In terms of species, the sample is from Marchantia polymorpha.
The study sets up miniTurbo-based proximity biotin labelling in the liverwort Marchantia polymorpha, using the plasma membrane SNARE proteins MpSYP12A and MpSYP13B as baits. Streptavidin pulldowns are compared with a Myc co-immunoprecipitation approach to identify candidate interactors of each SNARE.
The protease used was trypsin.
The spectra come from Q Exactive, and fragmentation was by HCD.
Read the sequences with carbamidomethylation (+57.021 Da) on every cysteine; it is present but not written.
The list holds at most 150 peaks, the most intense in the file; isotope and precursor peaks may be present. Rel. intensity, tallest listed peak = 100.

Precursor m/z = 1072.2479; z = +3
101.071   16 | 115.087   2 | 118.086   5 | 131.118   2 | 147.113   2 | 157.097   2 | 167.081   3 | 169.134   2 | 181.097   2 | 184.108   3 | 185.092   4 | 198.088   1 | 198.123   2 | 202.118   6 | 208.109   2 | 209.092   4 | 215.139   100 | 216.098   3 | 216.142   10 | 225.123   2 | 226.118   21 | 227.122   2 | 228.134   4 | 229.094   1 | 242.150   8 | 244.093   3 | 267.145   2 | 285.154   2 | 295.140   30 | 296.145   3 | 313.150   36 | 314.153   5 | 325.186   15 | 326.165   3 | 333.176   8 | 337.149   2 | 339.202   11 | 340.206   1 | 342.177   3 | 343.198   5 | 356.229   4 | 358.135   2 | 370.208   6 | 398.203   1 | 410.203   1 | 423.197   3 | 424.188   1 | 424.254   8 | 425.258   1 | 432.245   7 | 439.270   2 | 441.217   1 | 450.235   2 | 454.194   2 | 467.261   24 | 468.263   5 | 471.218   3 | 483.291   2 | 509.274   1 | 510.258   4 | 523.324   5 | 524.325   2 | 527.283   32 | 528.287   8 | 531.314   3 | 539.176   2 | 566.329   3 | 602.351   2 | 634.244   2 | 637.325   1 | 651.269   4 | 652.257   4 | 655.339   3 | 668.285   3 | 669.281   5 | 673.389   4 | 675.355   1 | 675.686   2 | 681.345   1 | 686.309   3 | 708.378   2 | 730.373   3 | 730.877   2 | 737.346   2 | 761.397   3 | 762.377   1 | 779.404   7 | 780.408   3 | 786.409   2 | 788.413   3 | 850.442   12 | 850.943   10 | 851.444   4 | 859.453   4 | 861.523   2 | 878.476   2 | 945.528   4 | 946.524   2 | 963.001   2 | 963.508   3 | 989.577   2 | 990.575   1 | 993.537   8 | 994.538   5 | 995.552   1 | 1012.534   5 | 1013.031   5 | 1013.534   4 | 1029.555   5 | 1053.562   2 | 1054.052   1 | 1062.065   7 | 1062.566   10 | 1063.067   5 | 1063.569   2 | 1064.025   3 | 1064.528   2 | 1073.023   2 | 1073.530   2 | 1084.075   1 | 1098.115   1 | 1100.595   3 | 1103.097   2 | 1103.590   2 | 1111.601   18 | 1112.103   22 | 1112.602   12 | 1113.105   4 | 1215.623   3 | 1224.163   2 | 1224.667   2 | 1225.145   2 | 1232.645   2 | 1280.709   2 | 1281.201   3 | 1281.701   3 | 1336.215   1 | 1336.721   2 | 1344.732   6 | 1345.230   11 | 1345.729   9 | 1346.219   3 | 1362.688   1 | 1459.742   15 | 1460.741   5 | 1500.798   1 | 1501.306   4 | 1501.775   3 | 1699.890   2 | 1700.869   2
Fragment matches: 118.09 y1, 215.14 y2, 343.20 y3, 527.28 y5, 655.34 y6, 993.54 y9, 242.15 b2, 370.21 b3, 483.29 b4, 1232.65 b11, 681.35 b12++, 786.41 b14++, 1699.89 b15, 850.44 b15++, 963.00 b17++, 1012.53 b18++, 1062.07 b19++, 1111.60 b20++, 1224.16 b22++, 1280.71 b23++, 1344.73 b24++, 1500.80 b27++, 325.19 y3-H2O, 509.27 y5-H2O, 510.26 y5-NH3, 637.33 y6-H2O, 878.48 y8-H2O, 225.12 b2-NH3, 945.53 b8-H2O, 1100.60 b10-NH3, 1215.62 b11-NH3, 1053.56 b19-NH3++, 1103.10 b20-NH3++, 1336.22 b24-NH3++, 157.10 int PS-CO, 167.08 int PS-H2O, 185.09 int PS, 198.09 int SQ-H2O, 198.12 int QP-CO, 216.10 int SQ, 226.12 int QP, 228.13 int QV, 295.14 int QPS-H2O, 313.15 int QPS, 339.20 int PLQ, 410.20 int PSQP, 424.25 int PQVV, 467.26 int LQPQ, 523.32 int PQVVV, 101.07 immonium Q, 216.14 y2 M+1, 227.12 int QP M+1, 296.15 int QPS-H2O M+1, 314.15 int QPS M+1, 340.21 int PLQ M+1, 425.26 int PQVV M+1, 468.26 int LQPQ M+1, 524.33 int PQVVV M+1, 528.29 y5 M+1, 850.94 b15++ M+1, 851.44 b15++ M+2, 946.52 b8-H2O M+1, 963.51 b17++ M+1, 994.54 y9 M+1, 1013.03 b18++ M+1, 1013.53 b18++ M+2, 1062.57 b19++ M+1, 1063.07 b19++ M+2, 1063.57 b19++ M+3, 1103.59 b20-NH3++ M+1, 1112.10 b20++ M+1, 1112.60 b20++ M+2, 1113.11 b20++ M+3, 1224.67 b22++ M+1, 1281.20 b23++ M+1, 1281.70 b23++ M+2, 1336.72 b24-NH3++ M+1, 1345.23 b24++ M+1, 1345.73 b24++ M+2, 1346.22 b24++ M+3, 1501.31 b27++ M+1
Call: LQQLSQKHPGDEPLQPQVVVPQLQPSQPV - 0.99
Elemental formula: C143H232N40O44
Monoisotopic mass: 3213.7146 Da
Mass error: +2.3 ppm
Bond coverage: 17 of 28
Neutral mass: 3213.722 Da
Peptide ends: one end was not made by the enzyme